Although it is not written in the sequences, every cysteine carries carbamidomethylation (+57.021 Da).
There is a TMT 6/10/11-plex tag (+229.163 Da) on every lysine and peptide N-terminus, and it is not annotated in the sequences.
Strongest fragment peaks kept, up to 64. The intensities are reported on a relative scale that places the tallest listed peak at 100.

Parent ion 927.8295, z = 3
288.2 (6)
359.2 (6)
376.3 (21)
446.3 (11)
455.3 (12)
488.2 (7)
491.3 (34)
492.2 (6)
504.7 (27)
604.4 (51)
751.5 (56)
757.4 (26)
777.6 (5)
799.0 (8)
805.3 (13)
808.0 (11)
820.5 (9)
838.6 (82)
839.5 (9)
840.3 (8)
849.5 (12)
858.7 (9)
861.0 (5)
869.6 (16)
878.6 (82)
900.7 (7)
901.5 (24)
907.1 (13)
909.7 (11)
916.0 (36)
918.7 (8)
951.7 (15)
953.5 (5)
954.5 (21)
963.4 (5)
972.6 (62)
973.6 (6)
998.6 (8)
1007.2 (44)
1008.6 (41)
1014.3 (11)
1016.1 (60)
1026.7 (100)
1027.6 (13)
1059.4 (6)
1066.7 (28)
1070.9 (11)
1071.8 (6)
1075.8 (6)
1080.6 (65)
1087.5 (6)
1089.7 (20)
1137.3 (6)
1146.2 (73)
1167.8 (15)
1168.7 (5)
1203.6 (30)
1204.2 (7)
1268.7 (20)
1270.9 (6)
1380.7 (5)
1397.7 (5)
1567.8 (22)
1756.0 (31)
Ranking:
* VHVTSSSVPFNETTDLSFLDK (99%)
Modifications: only the fixed ones
Theoretical neutral mass: 2780.4638 Da
Precursor error: +1.0 ppm
Intensity explained: 82%
Backbone bonds with an ion: 12 of 20
Protein match: Ubiquitin-like modifier-activating enzyme 6 (UBA6, A0AVT1)
Organism: Homo sapiens
Observed mass: 2780.467 Da
Fragment matches:
y1: 376.3
b7-H2O++: 455.3
y2: 491.3
y2 isotope: 492.2
y3: 604.4
y4: 751.5
b12++: 757.4
b13-H2O++: 799.0
b13++: 808.0
y5-H2O: 820.5
y5: 838.6
y5 isotope: 839.5
b14-H2O++: 849.5
b14++: 858.7
y13-H2O++: 869.6
y13++: 878.6
b15-H2O++: 907.1
b15++: 916.0
y6: 951.7
b16++: 972.6
a8: 998.6
b17-H2O++: 1007.2
b8-H2O: 1008.6
b17++: 1016.1
b8: 1026.7
b8 isotope: 1027.6
y7: 1066.7
b18-H2O++: 1080.6
b18++: 1089.7
b19-H2O++: 1137.3
b19++: 1146.2
y8: 1167.8
y8 isotope: 1168.7
b20++: 1203.6
y9: 1268.7
b10: 1270.9
y10-NH3: 1380.7
y10: 1397.7
y13: 1756.0

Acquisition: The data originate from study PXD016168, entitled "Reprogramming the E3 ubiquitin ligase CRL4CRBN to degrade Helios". The sample was obtained from Homo sapiens. Sample conditions: run type: fraction series; strain: Jurkat; material: cells; health: T-cell acute lymphoblastic leukemia cell line; time: 4 hours; tmt channels: vehicle (DMSO) x3, ALV1 1 µM, ALV2 1 µM; fraction: 15. The digest was prepared with trypsin. Fragmentation: CID; instrument: Orbitrap Fusion Lumos. Fragment masses are of low resolution, good to about 0.5 m/z.